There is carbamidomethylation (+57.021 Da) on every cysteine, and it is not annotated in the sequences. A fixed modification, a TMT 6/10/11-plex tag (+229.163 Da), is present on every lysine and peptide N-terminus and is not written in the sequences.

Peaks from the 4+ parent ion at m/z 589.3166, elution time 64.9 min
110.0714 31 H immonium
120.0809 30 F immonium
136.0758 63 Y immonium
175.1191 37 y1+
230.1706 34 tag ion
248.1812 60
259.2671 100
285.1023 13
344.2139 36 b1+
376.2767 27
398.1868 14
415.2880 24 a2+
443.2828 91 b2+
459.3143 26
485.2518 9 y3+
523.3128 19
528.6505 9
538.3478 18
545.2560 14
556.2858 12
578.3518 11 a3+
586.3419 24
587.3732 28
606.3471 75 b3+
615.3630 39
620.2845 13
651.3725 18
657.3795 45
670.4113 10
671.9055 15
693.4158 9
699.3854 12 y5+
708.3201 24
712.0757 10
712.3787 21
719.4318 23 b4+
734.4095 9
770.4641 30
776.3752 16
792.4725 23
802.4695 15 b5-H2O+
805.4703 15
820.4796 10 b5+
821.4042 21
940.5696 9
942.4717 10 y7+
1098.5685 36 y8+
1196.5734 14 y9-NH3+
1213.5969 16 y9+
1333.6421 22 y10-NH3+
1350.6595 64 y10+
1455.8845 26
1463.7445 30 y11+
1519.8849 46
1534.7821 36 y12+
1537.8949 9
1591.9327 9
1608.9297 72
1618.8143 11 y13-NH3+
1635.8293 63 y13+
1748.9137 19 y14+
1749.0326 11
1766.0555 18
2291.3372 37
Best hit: NVYLTALHDRNETLFYR
Conf.: 99%
Not ruled out: none found
Mods: only the fixed ones; Elemental formula: C104[13C]4H165N28[15N]O30; Intensity explained: 47%; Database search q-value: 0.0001; Precursor neutral mass: 2353.237 Da; Stretches of unproven order: N11-E12, T13-L14, F15-Y16

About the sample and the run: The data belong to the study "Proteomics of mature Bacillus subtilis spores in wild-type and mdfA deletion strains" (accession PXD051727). The origin of the sample is Bacillus subtilis PY79. Sample conditions: strain: PY79; material: mature spores; extract: high pH reversed-phase peptide fraction; fraction: 6. The enzyme used for digestion was trypsin. What were the spectra measured on? Orbitrap Fusion.